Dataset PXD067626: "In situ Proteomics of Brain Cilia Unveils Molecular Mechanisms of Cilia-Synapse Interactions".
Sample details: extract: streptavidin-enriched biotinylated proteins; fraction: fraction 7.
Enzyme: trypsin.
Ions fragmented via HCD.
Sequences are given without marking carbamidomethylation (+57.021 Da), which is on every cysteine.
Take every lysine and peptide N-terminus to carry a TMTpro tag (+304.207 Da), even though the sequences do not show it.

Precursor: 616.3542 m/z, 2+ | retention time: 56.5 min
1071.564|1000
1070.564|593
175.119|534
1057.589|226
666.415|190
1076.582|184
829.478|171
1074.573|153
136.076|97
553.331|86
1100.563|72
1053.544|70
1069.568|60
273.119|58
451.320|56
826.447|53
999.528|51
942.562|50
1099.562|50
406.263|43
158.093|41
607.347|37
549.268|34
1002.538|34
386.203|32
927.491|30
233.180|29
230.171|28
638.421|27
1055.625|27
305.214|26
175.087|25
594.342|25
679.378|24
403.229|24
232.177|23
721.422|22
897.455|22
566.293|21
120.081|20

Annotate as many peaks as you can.
immonium F (120.081) | immonium Y (136.076) | y1-17 (158.093) | y1 (175.119) | y2-17 (273.119) | intact tag (305.214) | y3-17 (386.203) | y3 (403.229) | b1 (406.263) | y4-17 (549.268) | b2 (553.331) | y4 (566.293) | prec-18^2+ (607.347) | a3 (638.421) | b3 (666.415) | y5 (679.378) | y6 (826.447) | b4 (829.478) | b5 (942.562) | b6 (1057.589)

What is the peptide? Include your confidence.
TFIYLDR (very strong, 99%)

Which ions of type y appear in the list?
y1, y3, y4, y5 and y6.

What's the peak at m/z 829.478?
m/z 829.478 is due to b4, that is, the first 4 residues (TFIY), charge 1+.

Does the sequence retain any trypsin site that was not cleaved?
Count: 0.